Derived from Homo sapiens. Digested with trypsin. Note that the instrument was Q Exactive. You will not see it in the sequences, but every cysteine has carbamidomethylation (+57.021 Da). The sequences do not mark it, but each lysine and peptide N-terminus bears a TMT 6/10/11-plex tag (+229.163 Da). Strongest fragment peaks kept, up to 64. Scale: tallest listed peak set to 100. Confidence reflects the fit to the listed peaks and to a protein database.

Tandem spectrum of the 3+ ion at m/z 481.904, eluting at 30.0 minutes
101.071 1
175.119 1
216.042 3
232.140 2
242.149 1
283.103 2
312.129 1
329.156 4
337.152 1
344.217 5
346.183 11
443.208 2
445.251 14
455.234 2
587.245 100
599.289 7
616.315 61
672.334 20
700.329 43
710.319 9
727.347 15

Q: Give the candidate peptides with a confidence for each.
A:
1. GGY[+79.9663]LQGNVNGR: almost certain

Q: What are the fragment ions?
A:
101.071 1 immonium Q
175.119 1 y1
216.042 3 immonium Y(ph)
232.140 2 y2
242.149 1 int LQ
283.103 2 ?
312.129 1 ?
329.156 4 y3-17
337.152 1 ?
344.217 5 b2
346.183 11 y3
443.208 2 ?
445.251 14 y4
455.234 2 ?
587.245 100 b3
599.289 7 y6-17
616.315 61 y6
672.334 20 a4
700.329 43 b4
710.319 9 ?
727.347 15 y7-17

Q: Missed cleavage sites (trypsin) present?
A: None.

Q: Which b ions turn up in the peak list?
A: b2, b3 and b4.